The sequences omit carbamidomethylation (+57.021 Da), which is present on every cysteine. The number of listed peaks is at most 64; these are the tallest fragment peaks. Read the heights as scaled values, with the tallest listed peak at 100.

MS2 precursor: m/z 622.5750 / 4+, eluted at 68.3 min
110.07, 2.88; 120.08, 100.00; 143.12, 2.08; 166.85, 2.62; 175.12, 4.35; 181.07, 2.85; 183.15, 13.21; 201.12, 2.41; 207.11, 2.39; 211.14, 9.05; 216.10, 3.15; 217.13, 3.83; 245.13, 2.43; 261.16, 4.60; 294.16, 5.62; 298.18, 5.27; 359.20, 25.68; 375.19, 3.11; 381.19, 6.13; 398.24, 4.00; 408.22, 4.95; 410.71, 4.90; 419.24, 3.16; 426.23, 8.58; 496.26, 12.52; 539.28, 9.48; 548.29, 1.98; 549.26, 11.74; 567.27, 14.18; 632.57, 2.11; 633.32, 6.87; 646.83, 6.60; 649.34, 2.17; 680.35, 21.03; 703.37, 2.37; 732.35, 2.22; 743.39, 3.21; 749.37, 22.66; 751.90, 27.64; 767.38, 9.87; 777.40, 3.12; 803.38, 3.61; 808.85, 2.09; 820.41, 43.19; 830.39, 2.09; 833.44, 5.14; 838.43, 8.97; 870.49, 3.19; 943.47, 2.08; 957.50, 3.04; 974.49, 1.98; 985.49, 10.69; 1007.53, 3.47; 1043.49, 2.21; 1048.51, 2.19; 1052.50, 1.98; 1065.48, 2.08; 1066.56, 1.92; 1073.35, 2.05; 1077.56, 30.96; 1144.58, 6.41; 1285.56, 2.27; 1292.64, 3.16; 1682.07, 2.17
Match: [+43.0058]-HLSWLSAFPLSQPFSLHHPSR - confident
Molecular formula: C116H167N33O29
Error: +4.1 ppm
Intensity explained: 86%
Order not shown by the fragments: S11-Q12, P13-F14, S15-L16, P19-S20
Marked peaks:
110.07, 2.88 <immonium H>; 120.08, 100.00 <immonium F>; 143.12, 2.08 <unassigned>; 166.85, 2.62 <unassigned>; 175.12, 4.35 <y1>; 181.07, 2.85 <b1>; 183.15, 13.21 <PL-CO internal>; 201.12, 2.41 <LS internal>; 207.11, 2.39 <unassigned>; 211.14, 9.05 <PL internal>; 216.10, 3.15 <SQ internal>; 217.13, 3.83 <FP-CO internal>; 245.13, 2.43 <FP internal>; 261.16, 4.60 <unassigned>; 294.16, 5.62 <b2>; 298.18, 5.27 <PLS internal>; 359.20, 25.68 <y3>; 375.19, 3.11 <b6-H2O^2+>; 381.19, 6.13 <b3>; 398.24, 4.00 <unassigned>; 408.22, 4.95 <unassigned>; 410.71, 4.90 <b7-H2O^2+>; 419.24, 3.16 <unassigned>; 426.23, 8.58 <PLSQ internal>; 496.26, 12.52 <y4>; 539.28, 9.48 <y9^2+>; 548.29, 1.98 <unassigned>; 549.26, 11.74 <b4-H2O>; 567.27, 14.18 <b4>; 632.57, 2.11 <unassigned>; 633.32, 6.87 <y5>; 646.83, 6.60 <y11^2+>; 649.34, 2.17 <unassigned>; 680.35, 21.03 <b5>; 703.37, 2.37 <y12^2+>; 732.35, 2.22 <unassigned>; 743.39, 3.21 <y13-NH3^2+>; 749.37, 22.66 <b6-H2O>; 751.90, 27.64 <y13^2+>; 767.38, 9.87 <b6>; 777.40, 3.12 <unassigned>; 803.38, 3.61 <unassigned>; 808.85, 2.09 <unassigned>; 820.41, 43.19 <b7-H2O>; 830.39, 2.09 <unassigned>; 833.44, 5.14 <y7>; 838.43, 8.97 <b7>; 870.49, 3.19 <unassigned>; 943.47, 2.08 <unassigned>; 957.50, 3.04 <a8>; 974.49, 1.98 <unassigned>; 985.49, 10.69 <b8>; 1007.53, 3.47 <unassigned>; 1043.49, 2.21 <unassigned>; 1048.51, 2.19 <unassigned>; 1052.50, 1.98 <unassigned>; 1065.48, 2.08 <unassigned>; 1066.56, 1.92 <unassigned>; 1073.35, 2.05 <unassigned>; 1077.56, 30.96 <y9>; 1144.58, 6.41 <unassigned>; 1285.56, 2.27 <unassigned>; 1292.64, 3.16 <y11>; 1682.07, 2.17 <unassigned>

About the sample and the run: Taxon: Homo sapiens. Sample conditions: clinical group: histologically normal; time: adult; material: CD4+ T cells; extract: SDS-PAGE gel protein fractionation; method: gel fractionation, LTQ Orbitrap Velos; fraction: 34. Fragmentation mode: HCD.